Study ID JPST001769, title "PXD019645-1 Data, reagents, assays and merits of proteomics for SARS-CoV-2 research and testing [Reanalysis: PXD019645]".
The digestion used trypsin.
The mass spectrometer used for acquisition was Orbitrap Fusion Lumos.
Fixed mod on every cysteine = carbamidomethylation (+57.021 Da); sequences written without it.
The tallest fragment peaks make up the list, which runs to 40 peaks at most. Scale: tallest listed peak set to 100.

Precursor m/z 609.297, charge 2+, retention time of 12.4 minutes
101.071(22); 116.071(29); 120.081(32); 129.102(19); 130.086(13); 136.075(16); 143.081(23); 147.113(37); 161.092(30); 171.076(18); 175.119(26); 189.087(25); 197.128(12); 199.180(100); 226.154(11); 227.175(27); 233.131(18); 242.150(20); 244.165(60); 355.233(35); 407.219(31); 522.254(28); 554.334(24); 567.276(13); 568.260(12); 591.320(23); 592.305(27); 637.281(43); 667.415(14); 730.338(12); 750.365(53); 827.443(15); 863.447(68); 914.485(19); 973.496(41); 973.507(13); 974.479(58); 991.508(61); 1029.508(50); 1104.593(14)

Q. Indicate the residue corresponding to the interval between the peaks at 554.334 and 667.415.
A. The spacing comes out at 113.081. That corresponds to leucine or isoleucine (L/I), residue mass 113.084.

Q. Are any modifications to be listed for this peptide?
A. None to report.

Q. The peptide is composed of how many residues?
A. Its length is 10 residues.

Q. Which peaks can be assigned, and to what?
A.
120.081,F immonium
129.102,y1-H2O
130.086,y1-NH3
147.113,y1
161.092,a2
171.076,b2-H2O
189.087,b2
554.334,y4
568.260,CLFF internal
667.415,y5
827.443,y6
914.485,y7
1029.508,y8

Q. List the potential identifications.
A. STDSCLFFIK
Confidence: near certain

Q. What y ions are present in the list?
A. y1, y4, y5, y6, y7 and y8.

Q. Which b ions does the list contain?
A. b2.

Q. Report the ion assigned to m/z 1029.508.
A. The peak at m/z 1029.508 is assigned to y8, which represents the last 8 residues (DSCLFFIK), charge 1+.